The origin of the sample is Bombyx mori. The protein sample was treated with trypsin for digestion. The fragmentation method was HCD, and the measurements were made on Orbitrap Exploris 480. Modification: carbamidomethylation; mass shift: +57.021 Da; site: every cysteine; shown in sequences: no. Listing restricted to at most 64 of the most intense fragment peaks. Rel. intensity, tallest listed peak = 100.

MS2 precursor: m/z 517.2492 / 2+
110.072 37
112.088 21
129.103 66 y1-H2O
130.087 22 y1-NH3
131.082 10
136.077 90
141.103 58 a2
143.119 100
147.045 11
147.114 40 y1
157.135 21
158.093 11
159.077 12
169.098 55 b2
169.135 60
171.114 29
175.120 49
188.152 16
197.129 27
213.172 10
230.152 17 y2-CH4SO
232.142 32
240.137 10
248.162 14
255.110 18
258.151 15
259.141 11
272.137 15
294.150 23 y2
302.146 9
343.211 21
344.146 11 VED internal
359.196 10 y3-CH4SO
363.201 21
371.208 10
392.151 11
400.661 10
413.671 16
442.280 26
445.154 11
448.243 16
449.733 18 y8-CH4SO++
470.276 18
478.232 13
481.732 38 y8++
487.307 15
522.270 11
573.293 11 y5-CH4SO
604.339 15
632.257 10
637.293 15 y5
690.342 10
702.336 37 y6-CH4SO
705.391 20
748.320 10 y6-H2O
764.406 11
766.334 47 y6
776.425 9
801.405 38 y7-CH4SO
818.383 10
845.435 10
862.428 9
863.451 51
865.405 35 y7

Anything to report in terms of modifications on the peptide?
Yes, list oxidation on M8.

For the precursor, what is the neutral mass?
From (m/z − 1.00728) × 2 we get 1032.484 Da.

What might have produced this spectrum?
APVEDVEM(ox)K (confidence 0.99)

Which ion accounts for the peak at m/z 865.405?
That's y7 at m/z 865.405, in other words the last 7 residues (VEDVEMK), charge 1+.

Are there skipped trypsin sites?
No site was missed.

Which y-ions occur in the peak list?
y1, y2, y5, y6, y7 and y8.

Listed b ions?
b2.